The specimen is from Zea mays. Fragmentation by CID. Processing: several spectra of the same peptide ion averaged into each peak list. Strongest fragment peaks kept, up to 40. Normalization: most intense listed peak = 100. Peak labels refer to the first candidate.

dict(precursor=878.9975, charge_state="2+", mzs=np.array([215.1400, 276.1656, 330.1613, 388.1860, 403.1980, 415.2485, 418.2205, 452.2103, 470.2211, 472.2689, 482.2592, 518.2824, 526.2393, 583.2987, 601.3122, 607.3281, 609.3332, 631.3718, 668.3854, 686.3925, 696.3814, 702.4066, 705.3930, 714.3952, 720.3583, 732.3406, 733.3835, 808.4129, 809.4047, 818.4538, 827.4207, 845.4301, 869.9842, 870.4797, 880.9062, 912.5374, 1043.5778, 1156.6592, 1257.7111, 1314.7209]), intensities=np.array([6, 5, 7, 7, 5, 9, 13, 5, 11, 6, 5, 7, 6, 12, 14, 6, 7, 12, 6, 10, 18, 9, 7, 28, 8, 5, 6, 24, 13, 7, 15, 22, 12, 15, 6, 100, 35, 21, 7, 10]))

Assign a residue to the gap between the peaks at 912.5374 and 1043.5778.
A gap of 131.0404 fits methionine (M), residue mass 131.0405.

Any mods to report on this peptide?
No, there is none to report.

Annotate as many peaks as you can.
- b2, 215.14
- y2, 276.17
- b3, 330.16
- int. GTLM, 403.20
- b5-18, 482.26
- y4, 518.28
- b6-18, 583.30
- b6, 601.31
- y5, 631.37
- a7, 686.39
- b7-18, 696.38
- y6, 702.41
- y13-18^2, 705.39
- b7, 714.40
- b8-18, 827.42
- b8, 845.43
- precursor-18^2, 869.98
- precursor-17^2, 870.48
- y8, 912.54
- y9, 1043.58
- y10, 1156.66
- y11, 1257.71
- y12, 1314.72

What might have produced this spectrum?
LTDLGTLMPLAIELTR
P(correct): 0.99

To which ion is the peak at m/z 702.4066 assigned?
m/z 702.4066 is identified as y6, representing the last 6 residues (AIELTR), charge 1+.

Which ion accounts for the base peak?
m/z 912.5374 corresponds to y8, i.e. the last 8 residues (PLAIELTR), charge 1+.

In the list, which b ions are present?
b2, b3, b6, b7 and b8.

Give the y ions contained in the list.
y2, y4, y5, y6, y8, y9, y10, y11 and y12.